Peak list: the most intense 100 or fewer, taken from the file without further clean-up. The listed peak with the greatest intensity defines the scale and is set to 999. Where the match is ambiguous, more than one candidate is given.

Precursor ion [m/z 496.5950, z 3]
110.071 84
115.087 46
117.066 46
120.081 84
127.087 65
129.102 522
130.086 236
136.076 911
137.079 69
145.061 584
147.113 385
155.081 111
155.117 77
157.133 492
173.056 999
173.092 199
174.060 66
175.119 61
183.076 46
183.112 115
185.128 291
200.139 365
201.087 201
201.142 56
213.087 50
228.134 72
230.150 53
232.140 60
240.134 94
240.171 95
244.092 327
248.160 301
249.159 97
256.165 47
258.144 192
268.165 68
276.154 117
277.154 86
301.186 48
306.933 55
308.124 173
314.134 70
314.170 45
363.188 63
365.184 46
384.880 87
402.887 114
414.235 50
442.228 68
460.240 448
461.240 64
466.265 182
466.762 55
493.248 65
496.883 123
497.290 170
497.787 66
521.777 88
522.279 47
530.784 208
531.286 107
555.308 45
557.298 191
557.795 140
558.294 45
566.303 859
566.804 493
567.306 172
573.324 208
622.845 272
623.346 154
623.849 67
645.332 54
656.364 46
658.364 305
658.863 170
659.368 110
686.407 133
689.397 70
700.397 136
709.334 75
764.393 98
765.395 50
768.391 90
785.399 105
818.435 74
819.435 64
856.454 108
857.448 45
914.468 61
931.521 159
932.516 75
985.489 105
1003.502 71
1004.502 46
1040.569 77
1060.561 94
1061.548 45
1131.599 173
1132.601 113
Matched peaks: y(1)-H2O 129.102, y(1)-NH3 130.086, a(1) 145.061, y(1) 147.113, internal-AI-CO 157.133, b(1) 173.056, internal-AE-CO 173.092, b(1) isotope 174.060, internal-AE-H2O 183.076, internal-AI 185.128, internal-AE 201.087, b(2) 244.092, internal-AIA 256.165, y(2)-H2O 258.144, y(2) 276.154, internal-IAE 314.170, y(7)++ 466.265, y(7)++ isotope 466.762, y(8)-H2O++ 521.777, y(8)-H2O++ isotope 522.279, y(8)++ 530.784, y(8)++ isotope 531.286, y(9)-H2O++ 557.298, y(9)-H2O++ isotope 557.795, y(9)-H2O++ 2nd isotope 558.294, y(9)++ 566.303, y(9)++ isotope 566.804, y(9)++ 2nd isotope 567.306, y(10)++ 622.845, y(10)++ isotope 623.346, y(10)++ 2nd isotope 623.849, y(11)++ 658.364, y(11)++ isotope 658.863, y(11)++ 2nd isotope 659.368, y(5) 689.397, y(6) 818.435, y(6) isotope 819.435, y(7) 931.521, y(7) isotope 932.516, y(8) 1060.561, y(9) 1131.599, y(9) isotope 1132.601
Peptide call: [Carbamyl]-EAIAELEREKEK
How sure: 99%
Competing matches: nothing close
Mods: carbamylation on the N-terminus
Monoisotopic mass: 1486.7627 Da
Precursor mass error: +0.3 ppm
From protein: Plectin (PLEC, Q15149)
Residues: 2587-2598
Organism: Homo sapiens

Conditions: Sample organism: Homo sapiens. Proteolysis was carried out with trypsin. Fragmentation by HCD.